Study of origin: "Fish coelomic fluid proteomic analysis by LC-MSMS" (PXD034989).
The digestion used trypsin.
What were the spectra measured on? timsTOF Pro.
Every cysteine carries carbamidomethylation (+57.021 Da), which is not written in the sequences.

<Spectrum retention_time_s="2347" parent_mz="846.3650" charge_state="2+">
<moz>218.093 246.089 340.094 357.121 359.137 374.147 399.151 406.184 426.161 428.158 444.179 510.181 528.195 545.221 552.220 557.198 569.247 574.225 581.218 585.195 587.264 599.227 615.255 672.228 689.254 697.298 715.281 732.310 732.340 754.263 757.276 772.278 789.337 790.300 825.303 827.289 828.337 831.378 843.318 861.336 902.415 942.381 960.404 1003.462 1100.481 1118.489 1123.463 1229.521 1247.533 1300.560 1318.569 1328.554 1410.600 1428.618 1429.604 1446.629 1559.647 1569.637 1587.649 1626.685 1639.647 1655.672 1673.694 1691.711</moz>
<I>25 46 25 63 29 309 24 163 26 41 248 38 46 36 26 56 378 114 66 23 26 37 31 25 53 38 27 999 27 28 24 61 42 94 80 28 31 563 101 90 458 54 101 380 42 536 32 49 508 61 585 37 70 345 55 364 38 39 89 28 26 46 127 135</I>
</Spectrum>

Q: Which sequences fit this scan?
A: NMQAEDTAVYYCAR (high, 99%)

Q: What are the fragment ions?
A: y3 at 406.18; y4 at 569.25; y5 at 732.31; y6 at 831.38; y7 at 902.42; y8 at 1003.46; y9 at 1118.49; y10 at 1247.53; y11 at 1318.57; y12 at 1446.63; y13++ at 789.34; b2 at 246.09; b3 at 374.15; b5 at 574.23; b6 at 689.25; b7 at 790.30; b8 at 861.34; b9 at 960.40; b10 at 1123.46; y4-NH3 at 552.22; y5-NH3 at 715.28; y9-H2O at 1100.48; y10-H2O at 1229.52; y11-H2O at 1300.56; y12-H2O at 1428.62; y12-NH3 at 1429.60; y13-H2O at 1559.65; b3-NH3 at 357.12; b4-NH3 at 428.16; b5-NH3 at 557.20; b6-NH3 at 672.23; a2 at 218.09; prec at 1691.71

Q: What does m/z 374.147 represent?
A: The signal at m/z 374.147 is annotated b3: the first 3 residues (NMQ), charge 1+.